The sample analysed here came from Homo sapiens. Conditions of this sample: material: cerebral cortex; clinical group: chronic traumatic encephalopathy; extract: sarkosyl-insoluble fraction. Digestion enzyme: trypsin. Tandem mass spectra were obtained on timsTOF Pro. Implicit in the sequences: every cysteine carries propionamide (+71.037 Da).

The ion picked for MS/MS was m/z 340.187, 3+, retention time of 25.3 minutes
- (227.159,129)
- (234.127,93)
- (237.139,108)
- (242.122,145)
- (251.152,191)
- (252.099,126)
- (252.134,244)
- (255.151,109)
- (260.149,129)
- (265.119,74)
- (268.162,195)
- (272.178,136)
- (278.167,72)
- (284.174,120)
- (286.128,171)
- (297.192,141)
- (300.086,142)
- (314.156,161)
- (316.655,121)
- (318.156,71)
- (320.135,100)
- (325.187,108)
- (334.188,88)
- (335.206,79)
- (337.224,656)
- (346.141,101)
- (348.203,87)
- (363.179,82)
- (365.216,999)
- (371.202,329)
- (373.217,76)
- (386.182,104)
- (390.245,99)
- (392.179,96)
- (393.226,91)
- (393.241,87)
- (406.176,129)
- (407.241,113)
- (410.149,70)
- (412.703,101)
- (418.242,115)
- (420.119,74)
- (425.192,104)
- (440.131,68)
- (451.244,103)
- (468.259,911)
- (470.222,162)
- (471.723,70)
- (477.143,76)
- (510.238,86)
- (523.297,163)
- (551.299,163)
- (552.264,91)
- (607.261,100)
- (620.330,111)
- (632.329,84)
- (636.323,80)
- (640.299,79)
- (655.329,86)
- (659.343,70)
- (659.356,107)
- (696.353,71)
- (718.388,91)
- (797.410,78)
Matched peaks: 284.174 is y2; 371.202 is y3; 468.259 is y4; 252.134 is b3; 365.216 is b4; 551.299 is b5; 636.323 is y5-H2O; 234.127 is b3-H2O; 337.224 is a4; 334.188 is parent-H2O(3+)
Top hit: PPGIWPSHK
Confidence: 0.90
Alternatives: n/a
Modifications: none; Theoretical neutral mass: 1017.5396 Da; Share of listed intensity explained: 39%; Organism: Homo sapiens; Specificity: one end was not made by the enzyme